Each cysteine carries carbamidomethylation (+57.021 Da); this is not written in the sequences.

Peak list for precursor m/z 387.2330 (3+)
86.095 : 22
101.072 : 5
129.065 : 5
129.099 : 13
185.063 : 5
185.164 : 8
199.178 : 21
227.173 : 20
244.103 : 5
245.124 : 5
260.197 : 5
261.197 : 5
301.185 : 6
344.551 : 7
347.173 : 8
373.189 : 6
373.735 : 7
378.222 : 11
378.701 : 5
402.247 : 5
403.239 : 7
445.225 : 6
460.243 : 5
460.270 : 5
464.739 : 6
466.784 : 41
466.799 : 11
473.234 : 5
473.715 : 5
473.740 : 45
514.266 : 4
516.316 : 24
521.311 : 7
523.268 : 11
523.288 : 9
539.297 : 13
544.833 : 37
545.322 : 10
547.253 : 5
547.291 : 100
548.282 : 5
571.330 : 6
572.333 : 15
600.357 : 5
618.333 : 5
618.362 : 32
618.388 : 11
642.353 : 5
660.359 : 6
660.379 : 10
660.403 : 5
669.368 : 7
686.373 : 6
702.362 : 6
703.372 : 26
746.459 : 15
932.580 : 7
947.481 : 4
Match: AGVSVKPFQVK
Match confidence: almost certain, 99%
Alternative assignments: none
PTMs: none | Molecular formula: C54H90N14O14 | Theoretical neutral mass: 1158.6761 Da | Mass error: +0.9 ppm | Bonds covered: 6 of 10 | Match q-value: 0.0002 | Protein match: DNA topoisomerase 2-beta (TOP2B, Q02880) | Location: 368-378 | Species: Homo sapiens | Neutral mass: 1158.677 Da
Ion assignments:
ion	m/z
a2	101.072
b2	129.065
y9+++	344.551
int(PFQ)	373.189
y6++	373.735
y8++	466.784
y9++	516.316
y4	521.311
y10++	544.833
y5	618.362
y6	746.459

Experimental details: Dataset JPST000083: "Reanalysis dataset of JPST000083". Biological source: Homo sapiens. Experimental condition: strain: 414C2 induced pluripotent stem cell line; material: cells. Digestion: trypsin. Data were collected on TripleTOF 5600.